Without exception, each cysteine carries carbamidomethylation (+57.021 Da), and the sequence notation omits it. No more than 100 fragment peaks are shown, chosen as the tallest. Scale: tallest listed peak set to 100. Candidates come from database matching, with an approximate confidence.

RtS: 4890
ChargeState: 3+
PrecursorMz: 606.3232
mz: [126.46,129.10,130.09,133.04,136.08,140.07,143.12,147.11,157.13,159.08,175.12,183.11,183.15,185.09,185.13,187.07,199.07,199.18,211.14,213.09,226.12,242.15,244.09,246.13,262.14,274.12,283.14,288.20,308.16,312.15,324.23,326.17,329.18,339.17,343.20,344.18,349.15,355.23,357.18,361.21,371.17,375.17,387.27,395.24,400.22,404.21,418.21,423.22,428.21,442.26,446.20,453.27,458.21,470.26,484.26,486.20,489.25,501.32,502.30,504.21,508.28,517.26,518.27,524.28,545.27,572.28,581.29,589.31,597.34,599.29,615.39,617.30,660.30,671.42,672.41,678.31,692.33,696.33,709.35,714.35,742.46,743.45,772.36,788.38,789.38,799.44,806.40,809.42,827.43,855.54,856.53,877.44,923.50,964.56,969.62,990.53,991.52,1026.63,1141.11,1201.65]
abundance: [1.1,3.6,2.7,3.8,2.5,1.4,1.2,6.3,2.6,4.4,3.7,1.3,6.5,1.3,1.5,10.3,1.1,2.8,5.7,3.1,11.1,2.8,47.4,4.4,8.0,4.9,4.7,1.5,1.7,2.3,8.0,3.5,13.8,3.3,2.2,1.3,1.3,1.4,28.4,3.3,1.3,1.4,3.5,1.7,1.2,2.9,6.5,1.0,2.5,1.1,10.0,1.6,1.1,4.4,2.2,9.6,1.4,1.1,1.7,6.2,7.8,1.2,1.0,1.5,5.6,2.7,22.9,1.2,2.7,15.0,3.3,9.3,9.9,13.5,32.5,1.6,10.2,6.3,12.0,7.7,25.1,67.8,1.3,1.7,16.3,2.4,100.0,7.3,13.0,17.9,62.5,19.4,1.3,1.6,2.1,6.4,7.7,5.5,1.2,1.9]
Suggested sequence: ETICLPLLAPQGYVDK
Chance of being right: 0.99
Could also be: -
Source protein: Uncharacterized protein (SMACR_04869, A0A8S9A0G9)
Position in protein: 544-559
Observed mass: 1815.948 Da
Residues the ladder does not order: E1-I3
Annotated peaks:
m/z 129.10: y1-H2O
m/z 130.09: y1-NH3
m/z 133.04: imm. C(cam)
m/z 136.08: imm. Y
m/z 147.11: y1
m/z 213.09: b2-H2O
m/z 262.14: y2
m/z 283.14: internal PQG
m/z 324.23: internal LPL
m/z 326.17: b3-H2O
m/z 343.20: y3-H2O
m/z 344.18: b3
m/z 349.15: internal QGY
m/z 361.21: y3
m/z 371.17: internal CLP
m/z 375.17: internal TIC
m/z 446.20: internal PQGY
m/z 484.26: internal ICLP
m/z 486.20: b4-H2O
m/z 504.21: b4
m/z 524.28: y4
m/z 545.27: internal PQGYV
m/z 581.29: y5
m/z 589.31: a5
m/z 599.29: b5-H2O
m/z 617.30: b5
m/z 660.30: internal PQGYVD
m/z 692.33: y6-NH3
m/z 696.33: b6-H2O
m/z 709.35: y6
m/z 714.35: b6
m/z 789.38: y7-NH3
m/z 799.44: a7
m/z 806.40: y7
m/z 809.42: b7-H2O
m/z 827.43: b7
m/z 877.44: y8
m/z 990.53: y9
Likely interfering peptide: DAGLIAGLNVLR/2 at m/z 606.36, with y1 175.12, b2 187.07, b3 244.09, y2 288.20, b4 357.18, y3 387.27, b5 470.26, y4 501.32, y6 671.42, y7 742.46, y8 855.54

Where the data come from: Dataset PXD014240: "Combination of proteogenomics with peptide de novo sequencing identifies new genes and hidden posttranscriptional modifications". Origin (species): Sordaria macrospora. Sample details: strain: R19027 (wild type); genotype: wild type; genome: PRJNA391581; material: mycelium; time: 7 days; medium: BMM liquid medium; method: trypsin digestion, pH 8. Protein digestion was performed with trypsin.